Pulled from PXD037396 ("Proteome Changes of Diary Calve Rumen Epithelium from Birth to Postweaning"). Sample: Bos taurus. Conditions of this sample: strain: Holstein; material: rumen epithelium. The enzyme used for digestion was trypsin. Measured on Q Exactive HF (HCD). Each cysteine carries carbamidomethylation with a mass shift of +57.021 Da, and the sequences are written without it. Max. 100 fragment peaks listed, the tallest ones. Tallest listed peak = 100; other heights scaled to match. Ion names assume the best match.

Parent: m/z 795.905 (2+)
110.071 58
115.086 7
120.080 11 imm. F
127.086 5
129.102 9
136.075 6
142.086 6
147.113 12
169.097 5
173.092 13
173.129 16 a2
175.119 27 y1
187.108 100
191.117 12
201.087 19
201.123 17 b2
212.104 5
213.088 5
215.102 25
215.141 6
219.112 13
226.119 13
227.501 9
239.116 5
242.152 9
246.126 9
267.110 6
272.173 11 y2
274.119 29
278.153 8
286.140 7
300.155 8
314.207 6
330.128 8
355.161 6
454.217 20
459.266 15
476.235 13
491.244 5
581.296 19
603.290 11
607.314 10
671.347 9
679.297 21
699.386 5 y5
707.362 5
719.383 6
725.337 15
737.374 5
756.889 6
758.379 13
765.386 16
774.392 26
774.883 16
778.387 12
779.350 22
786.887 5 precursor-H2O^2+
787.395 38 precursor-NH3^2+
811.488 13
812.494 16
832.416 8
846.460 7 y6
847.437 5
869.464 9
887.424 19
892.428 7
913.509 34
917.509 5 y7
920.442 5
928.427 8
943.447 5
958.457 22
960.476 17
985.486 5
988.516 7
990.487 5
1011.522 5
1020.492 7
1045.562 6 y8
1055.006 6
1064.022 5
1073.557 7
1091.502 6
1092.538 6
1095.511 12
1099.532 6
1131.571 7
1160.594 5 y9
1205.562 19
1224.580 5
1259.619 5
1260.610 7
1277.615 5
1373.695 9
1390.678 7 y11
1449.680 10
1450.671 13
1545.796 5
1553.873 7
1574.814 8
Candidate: LSTEDQAFWLQPR
Estimated probability: 0.90
Alternative assignments: none
Mods: none | Share of listed intensity explained: 13% | Bonds covered: 8 of 12 | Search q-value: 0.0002 | Protein match: Stabilin 1 (STAB1, A0AAA9S6P2) | Residues: 1071-1083 | Precursor neutral mass: 1589.795 Da | Residues the ladder does not order: L1-S2, T3-E4, W9-Q11